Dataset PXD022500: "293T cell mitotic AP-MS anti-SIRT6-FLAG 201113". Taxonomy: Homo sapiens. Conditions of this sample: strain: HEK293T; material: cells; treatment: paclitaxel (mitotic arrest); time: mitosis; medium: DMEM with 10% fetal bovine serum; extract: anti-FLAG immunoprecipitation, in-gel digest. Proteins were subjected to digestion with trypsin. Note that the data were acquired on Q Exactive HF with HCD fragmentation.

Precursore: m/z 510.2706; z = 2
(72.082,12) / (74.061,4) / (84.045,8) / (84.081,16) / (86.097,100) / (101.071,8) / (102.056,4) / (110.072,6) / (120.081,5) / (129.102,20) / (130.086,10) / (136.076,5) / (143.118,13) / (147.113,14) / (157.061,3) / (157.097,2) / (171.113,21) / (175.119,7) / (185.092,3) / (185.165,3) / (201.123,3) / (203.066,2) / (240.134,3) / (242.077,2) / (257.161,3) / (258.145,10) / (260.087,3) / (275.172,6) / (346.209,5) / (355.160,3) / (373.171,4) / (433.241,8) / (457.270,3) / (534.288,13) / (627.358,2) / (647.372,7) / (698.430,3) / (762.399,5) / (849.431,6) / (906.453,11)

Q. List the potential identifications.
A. LGSDLTSAQK [99%]

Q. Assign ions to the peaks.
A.
imm. T 74.061
imm. Q-NH3 84.045
imm. K-NH3 84.081
imm. L/I 86.097
imm. Q 101.071
y1-H2O 129.102
y1-NH3 130.086
a2 143.118
y1 147.113
b2 171.113
int SD 203.066
b3-H2O 240.134
int GSD-H2O 242.077
y2-H2O 257.161
b3 258.145
int GSD 260.087
y2 275.172
y3 346.209
b4-H2O 355.160
b4 373.171
y4 433.241
y5 534.288
y6 647.372
y7 762.399
y8 849.431
y9 906.453

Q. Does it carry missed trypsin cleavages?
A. Zero missed sites.

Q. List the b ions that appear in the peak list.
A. b2, b3 and b4.